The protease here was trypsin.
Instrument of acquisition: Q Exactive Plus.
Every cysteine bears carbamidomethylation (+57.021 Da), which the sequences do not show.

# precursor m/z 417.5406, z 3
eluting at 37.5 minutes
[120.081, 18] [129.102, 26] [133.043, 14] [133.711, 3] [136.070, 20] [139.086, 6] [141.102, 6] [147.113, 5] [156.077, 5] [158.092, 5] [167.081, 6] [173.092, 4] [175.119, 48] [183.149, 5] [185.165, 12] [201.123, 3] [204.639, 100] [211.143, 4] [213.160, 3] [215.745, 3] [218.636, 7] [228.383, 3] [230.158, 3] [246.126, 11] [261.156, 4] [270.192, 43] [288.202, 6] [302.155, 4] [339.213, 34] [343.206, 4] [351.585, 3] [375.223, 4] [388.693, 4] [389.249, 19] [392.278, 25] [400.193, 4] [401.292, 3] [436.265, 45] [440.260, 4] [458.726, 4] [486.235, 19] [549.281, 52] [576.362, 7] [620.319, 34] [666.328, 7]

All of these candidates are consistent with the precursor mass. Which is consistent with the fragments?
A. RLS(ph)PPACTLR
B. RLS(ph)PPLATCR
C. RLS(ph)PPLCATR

Candidate A. Matched b and y ions by option: 6 for A, 3 for B and 3 for C.

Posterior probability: 99%
Assignments:
133.043: imm(C(cam))
158.092: y1-NH3
175.119: y1
218.636: b4-H3PO4^2
270.192: b2
288.202: y2
339.213: b3-H3PO4
389.249: y3
436.265: b4-H3PO4
549.281: y4
620.319: y5